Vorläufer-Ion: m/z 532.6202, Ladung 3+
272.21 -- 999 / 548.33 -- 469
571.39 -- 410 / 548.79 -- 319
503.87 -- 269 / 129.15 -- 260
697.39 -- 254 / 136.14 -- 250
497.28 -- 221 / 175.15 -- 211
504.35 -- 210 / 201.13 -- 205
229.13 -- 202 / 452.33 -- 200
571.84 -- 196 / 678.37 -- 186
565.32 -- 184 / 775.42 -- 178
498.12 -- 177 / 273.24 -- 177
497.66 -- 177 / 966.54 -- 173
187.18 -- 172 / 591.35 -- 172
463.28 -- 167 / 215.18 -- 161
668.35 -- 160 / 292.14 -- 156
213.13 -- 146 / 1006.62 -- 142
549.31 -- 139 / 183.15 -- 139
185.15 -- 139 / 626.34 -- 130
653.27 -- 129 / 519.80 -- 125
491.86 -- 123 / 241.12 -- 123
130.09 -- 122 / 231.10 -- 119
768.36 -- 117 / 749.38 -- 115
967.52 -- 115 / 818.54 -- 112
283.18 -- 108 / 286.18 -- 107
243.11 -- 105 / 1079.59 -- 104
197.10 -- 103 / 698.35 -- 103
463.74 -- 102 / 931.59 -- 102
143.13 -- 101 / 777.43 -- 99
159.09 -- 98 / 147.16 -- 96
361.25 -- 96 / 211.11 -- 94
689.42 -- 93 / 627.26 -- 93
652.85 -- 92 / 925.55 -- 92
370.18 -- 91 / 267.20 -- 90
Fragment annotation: {"immonium Y": 136.14, "y(1)": 175.15, "y(2)-H2O": 286.18, "b(3)": 292.14, "y(13)+++": 503.87, "y(10)++": 571.39, "y(11)++": 652.85, "y(6)": 689.42, "y(7)": 818.54, "y(8)": 931.59}
Best hit: SGFYPLLESGKIER, probability 90%
Elemental formula: C73H114N18O22
Mass error: +2.0 ppm
Matched intensity: 17%
Backbone bonds with an ion: 7 of 13
Source protein: Transcriptional regulator protein-like protein (Nmar_1338, A9A2J5)
Species: Nitrosopumilus maritimus
Observed mass: 1594.839 Da

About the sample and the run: Taxonomy: Nitrosopumilus maritimus SCM1. Sample conditions: strain: SCM1; material: whole cells; medium: trace metal clean medium with 1 mM ammonia. Proteolysis: trypsin. The peptides were measured on Orbitrap Fusion. Fragment masses are of low resolution, good to about 0.5 m/z.